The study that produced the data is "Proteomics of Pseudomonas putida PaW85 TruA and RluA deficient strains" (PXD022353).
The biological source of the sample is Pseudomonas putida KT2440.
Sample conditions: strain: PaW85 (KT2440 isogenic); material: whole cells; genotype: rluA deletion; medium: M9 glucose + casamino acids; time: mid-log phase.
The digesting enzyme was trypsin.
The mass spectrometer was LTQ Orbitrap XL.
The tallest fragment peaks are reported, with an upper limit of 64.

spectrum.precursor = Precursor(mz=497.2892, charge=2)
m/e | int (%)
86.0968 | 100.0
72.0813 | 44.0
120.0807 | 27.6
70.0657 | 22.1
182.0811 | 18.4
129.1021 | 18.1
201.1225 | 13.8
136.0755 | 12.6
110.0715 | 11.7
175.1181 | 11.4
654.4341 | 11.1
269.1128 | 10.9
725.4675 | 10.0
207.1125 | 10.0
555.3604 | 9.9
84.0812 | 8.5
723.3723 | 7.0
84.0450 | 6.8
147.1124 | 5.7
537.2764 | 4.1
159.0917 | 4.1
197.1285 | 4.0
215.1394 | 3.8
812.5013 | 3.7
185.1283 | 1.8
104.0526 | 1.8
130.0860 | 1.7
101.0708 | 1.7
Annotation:
imm V	72.0813
imm L/I	86.0968
imm Y	136.0755
y1+	182.0811
int(SI)	201.1225
y2+	269.1128
b5+	555.3604
b6+	654.4341
b7+	725.4675
b8+	812.5013
Best match: RVSIVVASY [0.99]
Mods: none
Calculated monoisotopic mass: 992.5655 Da
Share of listed intensity explained: 61%
Backbone bonds with an ion: 4 of 8
From protein: OmpA family protein (PP_4669, Q88DZ9)
Position in protein: 164-172
Protein's organism: Pseudomonas putida
Precursor neutral mass: 992.564 Da
Order not shown by the fragments: R1-V5